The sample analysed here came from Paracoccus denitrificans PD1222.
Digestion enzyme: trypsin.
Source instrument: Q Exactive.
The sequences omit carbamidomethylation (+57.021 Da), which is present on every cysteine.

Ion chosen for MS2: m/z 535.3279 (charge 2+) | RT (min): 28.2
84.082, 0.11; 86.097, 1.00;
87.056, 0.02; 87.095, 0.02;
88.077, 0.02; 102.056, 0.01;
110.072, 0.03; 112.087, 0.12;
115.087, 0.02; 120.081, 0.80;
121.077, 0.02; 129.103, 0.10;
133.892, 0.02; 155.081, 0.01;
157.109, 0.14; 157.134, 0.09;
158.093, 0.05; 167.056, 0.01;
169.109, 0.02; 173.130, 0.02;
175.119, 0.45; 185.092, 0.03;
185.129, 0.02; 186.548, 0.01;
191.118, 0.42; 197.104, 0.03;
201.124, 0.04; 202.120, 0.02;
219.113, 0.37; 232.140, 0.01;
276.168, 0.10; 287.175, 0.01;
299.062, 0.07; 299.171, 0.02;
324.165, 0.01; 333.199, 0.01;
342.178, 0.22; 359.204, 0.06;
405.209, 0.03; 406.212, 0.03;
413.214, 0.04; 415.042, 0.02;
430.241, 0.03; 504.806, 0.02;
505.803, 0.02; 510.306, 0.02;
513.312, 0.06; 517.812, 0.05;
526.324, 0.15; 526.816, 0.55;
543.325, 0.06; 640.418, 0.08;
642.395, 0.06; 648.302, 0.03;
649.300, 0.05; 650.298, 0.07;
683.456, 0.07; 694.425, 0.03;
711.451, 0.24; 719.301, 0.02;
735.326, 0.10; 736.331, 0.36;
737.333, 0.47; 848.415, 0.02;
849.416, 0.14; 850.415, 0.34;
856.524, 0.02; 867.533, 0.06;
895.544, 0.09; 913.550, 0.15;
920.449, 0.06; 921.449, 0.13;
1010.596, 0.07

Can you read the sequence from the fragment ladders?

The precursor is at m/z 535.3279, its charge is 2+, and its neutral mass is 1068.641 Da.

y series from the C-terminal end, starting value H2O + H+ (19.018):
y1 175.119: +156.101 = R
y3 359.204: +184.085 = a gap that may be P + S (this step gives no order)
y4 430.241: +71.037 = A
y5 543.325: +113.084 = L/I
y6 642.395: +99.070 = V
y8 856.524: +214.129 = a gap that may be L/I + T (this step gives no order)
y9 913.550: +57.026 = G
Delta (MH+ - last y): 156.10 = R

For the b series, read from the N-terminus and start from a proton (1.007):
b? 640.418: +639.411 = an unresolved gap
b? 711.451: +71.033 = A
b? 895.544: +184.093 = a gap that may be P + S (this step gives no order)
MH+ - H2O - last b ion: 156.09 = R

Together the steps give RG<gap 214.129>VLA<gap 184.093>R, with each open stretch written as its mass. Any L could be I.

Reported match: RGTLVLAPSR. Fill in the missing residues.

Gap 214.129 -> TL (214.132)
Gap 184.093 -> PS (184.085)
Peptide mass: 1068.640 Da (calculated).

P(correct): 99%
Ions assigned: 86.097 = immonium L/I, 112.087 = immonium R-17, 157.109 = y_1-18, 157.134 = int. LA-28, 158.093 = y_1-17, 175.119 = y_1, 185.092 = int. PS, 185.129 = int. LA, 197.104 = b_2-17, 342.178 = y_3-17, 359.204 = y_3, 413.214 = y_4-17, 430.241 = y_4, 510.306 = b_5-17, 526.324 = p-18(2+), 526.816 = p-17(2+), 543.325 = y_5, 640.418 = b_6, 642.395 = y_6, 683.456 = a_7, 694.425 = b_7-17, 711.451 = b_7, 856.524 = y_8, 895.544 = b_9, 913.550 = y_9